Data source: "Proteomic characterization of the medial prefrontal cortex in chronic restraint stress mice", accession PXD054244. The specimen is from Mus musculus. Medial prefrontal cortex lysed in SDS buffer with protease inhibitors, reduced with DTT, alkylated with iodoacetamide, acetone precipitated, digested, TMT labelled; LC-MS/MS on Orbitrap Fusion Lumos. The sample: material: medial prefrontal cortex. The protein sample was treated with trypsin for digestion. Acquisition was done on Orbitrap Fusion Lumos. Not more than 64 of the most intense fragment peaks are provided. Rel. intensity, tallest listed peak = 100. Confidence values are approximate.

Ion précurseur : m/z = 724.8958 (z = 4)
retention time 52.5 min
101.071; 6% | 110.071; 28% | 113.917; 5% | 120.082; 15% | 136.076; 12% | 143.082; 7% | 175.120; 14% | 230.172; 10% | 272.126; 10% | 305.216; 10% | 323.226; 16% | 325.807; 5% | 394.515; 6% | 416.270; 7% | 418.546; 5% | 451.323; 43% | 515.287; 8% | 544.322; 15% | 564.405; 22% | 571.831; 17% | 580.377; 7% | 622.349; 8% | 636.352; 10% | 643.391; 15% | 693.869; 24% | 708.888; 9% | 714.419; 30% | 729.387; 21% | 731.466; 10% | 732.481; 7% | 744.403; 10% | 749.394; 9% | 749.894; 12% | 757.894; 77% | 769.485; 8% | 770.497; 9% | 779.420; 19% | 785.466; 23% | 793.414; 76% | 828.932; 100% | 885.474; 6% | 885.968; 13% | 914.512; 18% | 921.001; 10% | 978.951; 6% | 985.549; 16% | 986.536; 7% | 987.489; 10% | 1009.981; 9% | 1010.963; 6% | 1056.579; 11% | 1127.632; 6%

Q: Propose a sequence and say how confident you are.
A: (+304.21)-TSVAQTHLEDAGAAIAAAEAAVQQLR (prob. 99%)

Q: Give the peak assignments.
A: immonium Q 101.071, immonium H 110.071, int(AA) 143.082, y1 175.120, int(AAE) 272.126, whole tag 305.216, y3 416.270, b7^2 515.287, y4 544.322, b8^2 571.831, b9^2 636.352, y5 643.391, b10^2 693.869, y6 714.419, b11^2 729.387, b12^2 757.894, y7 785.466, b13^2 793.414, b14^2 828.932, b15^2 885.474, y8 914.512, b16^2 921.001, y9 985.549, y10 1056.579, y11 1127.632

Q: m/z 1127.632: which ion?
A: m/z: 1127.632 | Ion: y11 | Description: the last 11 residues (AAAEAAVQQLR), charge 1+

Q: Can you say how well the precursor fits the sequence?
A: m/z (calc) = 724.8916; error = +5.7 ppm.

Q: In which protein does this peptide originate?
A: Protein piccolo (Pclo, Q9QYX7), residues 4830 to 4855.